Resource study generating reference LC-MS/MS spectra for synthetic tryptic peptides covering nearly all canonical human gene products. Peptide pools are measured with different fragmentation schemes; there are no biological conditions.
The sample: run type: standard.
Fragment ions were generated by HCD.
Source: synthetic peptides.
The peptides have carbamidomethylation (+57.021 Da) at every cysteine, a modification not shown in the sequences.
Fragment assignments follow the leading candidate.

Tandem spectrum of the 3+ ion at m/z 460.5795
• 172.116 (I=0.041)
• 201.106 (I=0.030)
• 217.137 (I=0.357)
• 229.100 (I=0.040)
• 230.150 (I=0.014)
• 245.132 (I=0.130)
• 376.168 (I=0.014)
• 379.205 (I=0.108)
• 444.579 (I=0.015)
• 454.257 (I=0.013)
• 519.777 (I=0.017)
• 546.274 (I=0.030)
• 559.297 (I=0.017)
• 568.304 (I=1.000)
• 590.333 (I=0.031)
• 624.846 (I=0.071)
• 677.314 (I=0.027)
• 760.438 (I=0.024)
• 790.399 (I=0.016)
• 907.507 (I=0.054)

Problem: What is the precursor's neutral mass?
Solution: Neutral mass = 3 × (m/z − 1.00728) = 1378.717 Da.

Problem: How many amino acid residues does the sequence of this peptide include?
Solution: 12 residues.

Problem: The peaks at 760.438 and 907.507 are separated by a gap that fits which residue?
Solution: A difference of 147.069 is observed; it matches phenylalanine (F), residue mass 147.068.

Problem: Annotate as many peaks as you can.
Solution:
ion	m/z
y10 2+	568.304
a2	217.137
b2	245.132
y10 3+	379.205
y11 2+	624.846
y8	907.507
internal-PM	229.100
y5	590.333
internal-PMFGI	546.274
internal-PM-CO	201.106
b6	677.314
y7	760.438
y9 2+	519.777
y10-H2O 2+	559.297
b7	790.399
internal-PMF	376.168
y4 2+	230.150
y8 2+	454.257

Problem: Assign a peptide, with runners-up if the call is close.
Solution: {"MLPMFGIMPSKK": "99%"}